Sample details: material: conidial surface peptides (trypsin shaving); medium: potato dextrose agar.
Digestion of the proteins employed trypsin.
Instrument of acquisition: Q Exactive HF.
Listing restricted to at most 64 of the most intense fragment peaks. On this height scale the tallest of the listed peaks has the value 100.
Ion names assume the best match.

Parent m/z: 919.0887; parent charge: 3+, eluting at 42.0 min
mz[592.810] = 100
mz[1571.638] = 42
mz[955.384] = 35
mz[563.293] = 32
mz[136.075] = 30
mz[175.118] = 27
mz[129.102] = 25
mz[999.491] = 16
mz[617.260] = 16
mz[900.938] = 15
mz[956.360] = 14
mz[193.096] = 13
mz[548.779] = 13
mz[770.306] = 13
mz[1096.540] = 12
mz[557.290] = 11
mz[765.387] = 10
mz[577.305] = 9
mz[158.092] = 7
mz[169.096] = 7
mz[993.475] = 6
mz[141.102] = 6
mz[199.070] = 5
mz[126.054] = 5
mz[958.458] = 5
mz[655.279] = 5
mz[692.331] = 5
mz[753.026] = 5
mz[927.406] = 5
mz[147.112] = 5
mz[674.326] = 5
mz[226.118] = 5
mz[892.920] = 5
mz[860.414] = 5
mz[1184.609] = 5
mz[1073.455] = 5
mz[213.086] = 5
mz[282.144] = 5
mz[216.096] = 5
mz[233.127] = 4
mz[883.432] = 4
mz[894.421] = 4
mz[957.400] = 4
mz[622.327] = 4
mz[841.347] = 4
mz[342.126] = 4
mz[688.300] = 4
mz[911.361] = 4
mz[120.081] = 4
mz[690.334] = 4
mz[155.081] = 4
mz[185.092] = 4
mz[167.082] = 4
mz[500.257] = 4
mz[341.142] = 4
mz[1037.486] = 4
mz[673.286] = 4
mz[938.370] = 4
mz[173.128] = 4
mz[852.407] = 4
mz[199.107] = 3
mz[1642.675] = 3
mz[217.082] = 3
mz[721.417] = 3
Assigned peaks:
y1 +R	175.118
y5	563.293
y6 +E	692.331
y10^2+	557.290
y11 +A	1184.609
y11^2+	592.810
y16^2+	852.407
y17^2+ +P	900.938
y19^2+ +AN	993.475
b5	655.279
b6 +D	770.306
b7 +A	841.347
b8 +N	955.384
b14	1571.638
b15 +A	1642.675
y1-17	158.092
y6-18	674.326
y9-17	999.491
y9-17^2+	500.257
y10-17	1096.540
y10-17^2+	548.779
b8-17	938.370
a2	193.096
int(AP-28)	141.102
int(PS-18)	167.082
int(AP)	169.096
int(PS)	185.092
int(PPS)	282.144
int(GDAP)	341.142
imm(Y)	136.075
Match: GYYDRDANPPSYGDAPPAREPYAGR (confidence 90%)
Modifications: none; Calculated monoisotopic mass: 2754.2423 Da; Share of listed intensity explained: 69%; Bond coverage: 10 of 24; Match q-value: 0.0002; Stretches of unproven order: G1-R5, P10-D14, P16-R19, P21-G24